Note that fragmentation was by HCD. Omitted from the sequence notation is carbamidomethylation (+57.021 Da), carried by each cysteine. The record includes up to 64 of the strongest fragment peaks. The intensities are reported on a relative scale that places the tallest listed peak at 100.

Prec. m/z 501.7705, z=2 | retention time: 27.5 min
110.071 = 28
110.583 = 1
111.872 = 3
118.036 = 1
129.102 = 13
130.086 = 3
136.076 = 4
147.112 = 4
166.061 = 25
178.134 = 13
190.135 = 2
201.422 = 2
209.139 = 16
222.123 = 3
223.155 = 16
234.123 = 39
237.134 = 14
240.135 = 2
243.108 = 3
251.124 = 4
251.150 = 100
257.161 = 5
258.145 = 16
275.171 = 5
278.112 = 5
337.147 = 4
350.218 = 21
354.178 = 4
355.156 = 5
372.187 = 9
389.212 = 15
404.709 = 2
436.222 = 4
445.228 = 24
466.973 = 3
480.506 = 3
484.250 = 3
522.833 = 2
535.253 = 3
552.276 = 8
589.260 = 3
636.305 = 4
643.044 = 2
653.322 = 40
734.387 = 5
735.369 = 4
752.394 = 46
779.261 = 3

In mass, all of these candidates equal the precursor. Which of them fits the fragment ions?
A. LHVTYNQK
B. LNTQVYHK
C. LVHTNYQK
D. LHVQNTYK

Best fit: A
b and y ion matches: 9 for A, 2 for B, 6 for C and 6 for D.

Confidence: secure, 99%
Explained peaks:
  110.071 imm(H)
  129.102 y1-18
  130.086 y1-17
  136.076 imm(Y)
  147.112 y1
  209.139 internal-HV-28
  223.155 a2
  237.134 internal-HV
  243.108 internal-NQ
  251.150 b2
  257.161 y2-18
  258.145 y2-17
  275.171 y2
  278.112 internal-YN
  350.218 b3
  372.187 y3-17
  389.212 y3
  436.222 y7-18^2
  445.228 y7^2
  535.253 y4-17
  552.276 y4
  653.322 y5
  734.387 y6-18
  735.369 y6-17
  752.394 y6